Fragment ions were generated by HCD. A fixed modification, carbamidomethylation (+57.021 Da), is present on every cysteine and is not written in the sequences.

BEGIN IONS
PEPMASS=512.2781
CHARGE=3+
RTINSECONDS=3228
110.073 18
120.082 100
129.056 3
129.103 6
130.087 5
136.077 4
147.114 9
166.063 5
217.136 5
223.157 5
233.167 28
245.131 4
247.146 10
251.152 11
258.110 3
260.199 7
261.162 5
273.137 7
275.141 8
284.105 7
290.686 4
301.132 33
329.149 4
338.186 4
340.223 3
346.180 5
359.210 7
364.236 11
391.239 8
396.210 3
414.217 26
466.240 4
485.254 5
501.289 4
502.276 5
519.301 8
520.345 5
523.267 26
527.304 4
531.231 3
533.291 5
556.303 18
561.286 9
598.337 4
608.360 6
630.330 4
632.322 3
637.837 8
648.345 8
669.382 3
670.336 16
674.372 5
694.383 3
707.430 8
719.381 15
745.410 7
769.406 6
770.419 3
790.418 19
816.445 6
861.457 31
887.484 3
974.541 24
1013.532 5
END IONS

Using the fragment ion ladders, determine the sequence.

The precursor m/z of 512.2781 at charge 3+ translates to a neutral mass of 1533.812 Da.

y ions, from the C-terminus, starting at water plus a proton (19.018):
y1 147.114: +128.096 = K
y2 260.199: +113.085 = L/I
y3 391.239: +131.040 = M
y4 519.301: +128.062 = Q
y5 648.345: +129.044 = E
y6 719.381: +71.036 = A
y7 790.418: +71.037 = A
y8 861.457: +71.039 = A
y9 974.541: +113.084 = L/I
Remaining mass between the last y ion and MH+: 560.28 = residues not identified by this step

Reading the b ions from the N-terminus, with a proton (1.007) as the start:
b2 261.162: +260.155 = a mass that would fit F + L/I
b4 561.286: +300.124 = a mass that would fit H + Y, or N + W
b5 674.372: +113.086 = L/I
b6 745.410: +71.038 = A
b7 816.445: +71.035 = A
b8 887.484: +71.039 = A

Sequence with mass gaps: [260.155 Da][300.124 Da]LAAAEQMLK. I and L are not distinguished.

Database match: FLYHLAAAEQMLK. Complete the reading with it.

FL weighs 260.152, for the gap of 260.155.
YH weighs 300.122, for the gap of 300.124.
Peptide mass: 1533.801 Da (calculated).

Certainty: 0.99
Annotation:
110.073: imm(H)
120.082: imm(F)
129.103: y1-H2O+
130.087: y1-NH3+
136.077: imm(Y)
147.114: y1+
223.157: HL-CO internal
233.167: a2+
251.152: HL internal
258.110: EQ internal
260.199: y2+
261.162: b2+
273.137: YH-CO internal
301.132: YH internal
329.149: AEQ internal
391.239: y3+
414.217: LYH internal
485.254: YHLA internal
501.289: y4-H2O+
502.276: y4-NH3+
519.301: y4+
527.304: LYHL internal
533.291: a4+
556.303: y10++
561.286: b4+
630.330: y5-H2O+
637.837: y11++
648.345: y5+
674.372: b5+
694.383: y12++
719.381: y6+
745.410: b6+
790.418: y7+
816.445: b7+
861.457: y8+
887.484: b8+
974.541: y9+